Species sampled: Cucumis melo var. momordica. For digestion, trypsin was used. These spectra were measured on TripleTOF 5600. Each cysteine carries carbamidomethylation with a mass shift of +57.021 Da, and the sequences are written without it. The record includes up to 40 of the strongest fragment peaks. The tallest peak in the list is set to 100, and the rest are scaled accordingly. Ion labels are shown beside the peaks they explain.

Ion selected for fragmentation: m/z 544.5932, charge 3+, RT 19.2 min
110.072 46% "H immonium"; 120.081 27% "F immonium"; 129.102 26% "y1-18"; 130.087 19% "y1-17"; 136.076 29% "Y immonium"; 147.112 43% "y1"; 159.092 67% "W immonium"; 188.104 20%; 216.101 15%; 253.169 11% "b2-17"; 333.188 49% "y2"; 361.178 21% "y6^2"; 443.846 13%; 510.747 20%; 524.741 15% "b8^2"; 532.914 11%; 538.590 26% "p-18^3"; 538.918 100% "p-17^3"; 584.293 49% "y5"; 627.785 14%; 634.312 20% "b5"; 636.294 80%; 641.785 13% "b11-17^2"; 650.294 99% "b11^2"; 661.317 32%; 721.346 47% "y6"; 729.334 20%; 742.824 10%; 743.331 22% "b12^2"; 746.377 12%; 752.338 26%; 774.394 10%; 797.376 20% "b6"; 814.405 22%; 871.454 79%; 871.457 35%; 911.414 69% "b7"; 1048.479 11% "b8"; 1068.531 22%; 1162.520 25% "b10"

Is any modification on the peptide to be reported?
Modifications to report: none.

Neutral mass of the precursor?
Taking the proton mass 1.00728 off the m/z and then multiplying by 3 gives 1630.758 Da.

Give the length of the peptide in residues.
It has 13 residues.

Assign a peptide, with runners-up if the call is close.
IRFGCYNHGGHWK (high, 99%)

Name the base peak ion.
Peak m/z 538.918 -> p-17^3: the whole peptide after loss of ammonia.